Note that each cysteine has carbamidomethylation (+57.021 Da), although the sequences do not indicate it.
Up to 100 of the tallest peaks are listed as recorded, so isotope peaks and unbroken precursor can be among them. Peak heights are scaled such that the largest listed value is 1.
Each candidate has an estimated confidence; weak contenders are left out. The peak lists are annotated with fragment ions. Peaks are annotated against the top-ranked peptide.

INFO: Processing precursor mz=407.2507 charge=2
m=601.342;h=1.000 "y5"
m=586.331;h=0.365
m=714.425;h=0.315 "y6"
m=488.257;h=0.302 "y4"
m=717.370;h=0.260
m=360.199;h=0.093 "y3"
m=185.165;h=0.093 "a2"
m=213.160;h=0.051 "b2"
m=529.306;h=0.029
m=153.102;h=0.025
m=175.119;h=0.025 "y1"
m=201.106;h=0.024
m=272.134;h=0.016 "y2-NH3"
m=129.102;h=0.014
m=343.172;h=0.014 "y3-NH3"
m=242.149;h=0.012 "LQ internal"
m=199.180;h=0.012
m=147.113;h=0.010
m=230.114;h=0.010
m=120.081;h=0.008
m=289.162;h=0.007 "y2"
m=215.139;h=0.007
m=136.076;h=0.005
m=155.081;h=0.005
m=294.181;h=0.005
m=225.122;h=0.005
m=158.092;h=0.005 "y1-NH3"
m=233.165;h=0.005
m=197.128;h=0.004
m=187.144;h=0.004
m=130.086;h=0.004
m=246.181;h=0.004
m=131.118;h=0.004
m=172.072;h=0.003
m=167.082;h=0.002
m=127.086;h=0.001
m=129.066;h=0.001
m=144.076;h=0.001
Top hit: VLLQANR 0.99
Theoretical neutral mass: 812.4868 Da
Precursor error: +0.0 ppm
Bonds covered: 6 of 6
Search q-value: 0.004
Protein match: Annexin A5 (ANXA5, P08758)
Position in protein: 155-161
Species: Homo sapiens

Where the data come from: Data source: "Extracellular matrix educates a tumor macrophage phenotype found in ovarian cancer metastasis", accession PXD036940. Source species: Homo sapiens. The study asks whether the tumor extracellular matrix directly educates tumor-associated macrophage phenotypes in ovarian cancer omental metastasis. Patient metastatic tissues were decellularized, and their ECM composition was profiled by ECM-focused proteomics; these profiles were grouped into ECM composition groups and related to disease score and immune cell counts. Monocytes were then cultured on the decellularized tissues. The sample: clinical group: ovarian cancer metastasis; extract: ECM enrichment, urea solubilization, trypsin digest. Cleaved with trypsin. Run on Q Exactive.